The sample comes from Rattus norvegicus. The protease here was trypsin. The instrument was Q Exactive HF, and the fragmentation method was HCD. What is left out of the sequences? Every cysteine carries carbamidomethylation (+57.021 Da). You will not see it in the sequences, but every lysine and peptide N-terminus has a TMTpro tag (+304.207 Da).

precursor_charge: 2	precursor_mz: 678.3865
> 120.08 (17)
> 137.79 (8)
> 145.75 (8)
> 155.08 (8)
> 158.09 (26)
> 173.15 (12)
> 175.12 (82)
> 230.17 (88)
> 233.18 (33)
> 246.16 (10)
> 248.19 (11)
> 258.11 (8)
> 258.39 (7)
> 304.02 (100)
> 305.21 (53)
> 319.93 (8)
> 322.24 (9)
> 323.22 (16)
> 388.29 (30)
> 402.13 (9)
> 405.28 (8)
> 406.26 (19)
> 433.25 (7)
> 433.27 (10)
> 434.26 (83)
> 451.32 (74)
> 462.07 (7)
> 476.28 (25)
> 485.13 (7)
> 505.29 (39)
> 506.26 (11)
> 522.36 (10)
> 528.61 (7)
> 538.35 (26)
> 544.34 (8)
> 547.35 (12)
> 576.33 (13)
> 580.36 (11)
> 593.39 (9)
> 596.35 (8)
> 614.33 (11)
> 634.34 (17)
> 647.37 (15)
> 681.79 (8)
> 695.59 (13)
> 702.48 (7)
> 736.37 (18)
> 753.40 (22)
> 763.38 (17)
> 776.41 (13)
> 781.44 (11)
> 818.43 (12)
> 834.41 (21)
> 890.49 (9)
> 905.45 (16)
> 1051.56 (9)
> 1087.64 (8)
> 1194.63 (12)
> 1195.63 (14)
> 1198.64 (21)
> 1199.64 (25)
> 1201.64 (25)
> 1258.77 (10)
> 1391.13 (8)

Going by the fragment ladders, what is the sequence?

At charge 2+, a precursor m/z of 678.3865 gives a neutral mass of 1354.758 Da.

y series read C-terminus first; origin at water plus a proton (19.018):
y1 451.32: +432.30 = K(+304.21)
y2 522.36: +71.04 = A
y3 593.39: +71.03 = A
Subtract the last y ion from the whole peptide (MH+): 762.38 = an unread stretch

b ladder, starting at 1.007 for a proton, read from the N-terminus:
b1 434.26: +433.25 = E with the terminal +304.21
b2 505.29: +71.03 = A
b3 634.34: +129.05 = E
b4 763.38: +129.04 = E
b5 834.41: +71.03 = A
b6 905.45: +71.04 = A
End of the b ladder to MH+ - H2O: 432.31 = K(+304.21)

We match the spectrum to EAEEAAK, calculated mass 1354.759 Da.

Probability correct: 90%
Ions assigned: {"y1": 451.32, "y2": 522.36, "y3": 593.39, "b1": 434.26, "b2": 505.29, "b3": 634.34, "b4": 763.38, "b5": 834.41, "b6": 905.45, "a1": 406.26, "whole tag": 305.21}